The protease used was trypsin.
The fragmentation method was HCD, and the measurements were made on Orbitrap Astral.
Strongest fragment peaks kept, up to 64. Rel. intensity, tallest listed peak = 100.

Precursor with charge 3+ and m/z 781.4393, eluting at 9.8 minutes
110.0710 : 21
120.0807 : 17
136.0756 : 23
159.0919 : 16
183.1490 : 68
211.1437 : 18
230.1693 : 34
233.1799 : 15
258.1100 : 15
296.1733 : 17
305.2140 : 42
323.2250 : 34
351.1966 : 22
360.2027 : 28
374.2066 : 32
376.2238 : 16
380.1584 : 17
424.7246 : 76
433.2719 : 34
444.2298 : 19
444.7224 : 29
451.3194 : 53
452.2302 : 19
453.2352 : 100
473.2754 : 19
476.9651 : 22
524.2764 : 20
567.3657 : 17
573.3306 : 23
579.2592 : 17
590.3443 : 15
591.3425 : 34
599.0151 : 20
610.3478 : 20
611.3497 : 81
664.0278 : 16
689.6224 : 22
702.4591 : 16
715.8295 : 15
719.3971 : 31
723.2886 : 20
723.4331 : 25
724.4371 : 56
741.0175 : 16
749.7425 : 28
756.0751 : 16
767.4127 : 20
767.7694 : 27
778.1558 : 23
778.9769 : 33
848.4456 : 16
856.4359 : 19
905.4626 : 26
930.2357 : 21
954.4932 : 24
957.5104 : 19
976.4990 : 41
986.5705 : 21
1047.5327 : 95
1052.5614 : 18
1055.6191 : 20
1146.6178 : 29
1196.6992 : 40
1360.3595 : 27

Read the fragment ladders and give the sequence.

A neutral mass of 2341.296 Da follows from the precursor at m/z 781.4393 with charge 3+.

y ions read from the C-terminal end; the starting point is water plus a proton (19.018):
y1 451.3194: +432.3016 = K(+304.21)
y2 611.3497: +160.0303 = C(+57.02)
y3 724.4371: +113.0874 = L/I
y5 986.5705: +262.1334 = a gap that fits V + Y (order open)
y7 1196.6992: +210.1287 = a gap that fits L/I + P (order open)
Going from the last y ion to the whole peptide (MH+): 1145.60 = residues left unassigned

From the N-terminus, the b series, with one proton (1.007) as its origin:
b1 433.2719: +432.2646 = Q with the terminal +304.21
b3 591.3425: +158.0706 = a gap that fits A + S, or G + T (order open)
b4 719.3971: +128.0546 = Q
b5 848.4456: +129.0485 = E
b6 905.4626: +57.0170 = G
b7 976.4990: +71.0364 = A
b8 1047.5327: +71.0337 = A
b9 1146.6178: +99.0851 = V

Sequence with mass gaps: (tmtpro)-Q(158.0706 Da)QEGAAV(210.1287 Da)(262.1334 Da)LC(cam)K(tmtpro). L = Leu or Ile.

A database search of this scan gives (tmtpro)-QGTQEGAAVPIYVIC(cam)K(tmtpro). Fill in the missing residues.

- GT: calculated 158.069, observed 158.0706
- PI: calculated 210.137, observed 210.1287
- YV: calculated 262.132, observed 262.1334
Whole peptide: calculated 2341.296 Da, measured 2341.296.

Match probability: 0.99
Annotated peaks:
1047.5327,b8+
611.3497,y2+
724.4371,y3+
451.3194,y1+
305.2140,whole tag
976.4990,b7+
1196.6992,y7+
433.2719,b1+
591.3425,b3+
374.2066,internal PIY
719.3971,b4+
1146.6178,b9+
905.4626,b6+
136.0756,imm(Y)
573.3306,b3-H2O+
986.5705,y5+
473.2754,internal VPIY
376.2238,internal IYV
848.4456,b5+
590.3443,y7-NH3++
258.1100,internal EGA